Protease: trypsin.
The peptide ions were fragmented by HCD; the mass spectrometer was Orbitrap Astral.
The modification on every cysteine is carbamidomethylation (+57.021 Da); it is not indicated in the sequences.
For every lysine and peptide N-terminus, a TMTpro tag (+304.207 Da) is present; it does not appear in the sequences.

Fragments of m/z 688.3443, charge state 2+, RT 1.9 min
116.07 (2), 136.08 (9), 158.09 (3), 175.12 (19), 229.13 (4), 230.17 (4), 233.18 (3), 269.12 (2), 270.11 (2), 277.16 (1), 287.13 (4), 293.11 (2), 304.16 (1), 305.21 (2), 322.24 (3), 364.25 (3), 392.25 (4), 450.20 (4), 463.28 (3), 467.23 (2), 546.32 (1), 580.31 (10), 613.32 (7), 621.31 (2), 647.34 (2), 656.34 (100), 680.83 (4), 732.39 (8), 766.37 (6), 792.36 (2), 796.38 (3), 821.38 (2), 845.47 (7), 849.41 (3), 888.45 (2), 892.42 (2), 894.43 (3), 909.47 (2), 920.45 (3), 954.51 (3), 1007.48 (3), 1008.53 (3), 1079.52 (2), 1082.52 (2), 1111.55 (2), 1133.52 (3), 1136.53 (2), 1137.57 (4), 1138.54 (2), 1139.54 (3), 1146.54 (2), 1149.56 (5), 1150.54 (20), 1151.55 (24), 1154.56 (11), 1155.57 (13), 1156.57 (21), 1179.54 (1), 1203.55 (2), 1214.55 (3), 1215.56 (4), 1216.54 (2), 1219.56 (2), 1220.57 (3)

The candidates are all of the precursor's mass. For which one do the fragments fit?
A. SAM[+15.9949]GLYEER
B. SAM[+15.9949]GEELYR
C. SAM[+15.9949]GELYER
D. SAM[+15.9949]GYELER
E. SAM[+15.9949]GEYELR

The peptide is SAM[+15.9949]GELYER (C).

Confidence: confident
Ion assignments:
y1 175.12
y2 304.16
y3 467.23
y4 580.31
y6 766.37
b1 392.25
b2 463.28
b5 796.38
b6 909.47
y1-17 158.09
y2-17 287.13
y3-17 450.20
y7-64 849.41
y8-64 920.45
b3-64 546.32
b5-64 732.39
b6-64 845.47
b7-64 1008.53
b8-64 1137.57
a1 364.25
p-64^2 656.34
Imm-Y 136.08
cleaved tag 305.21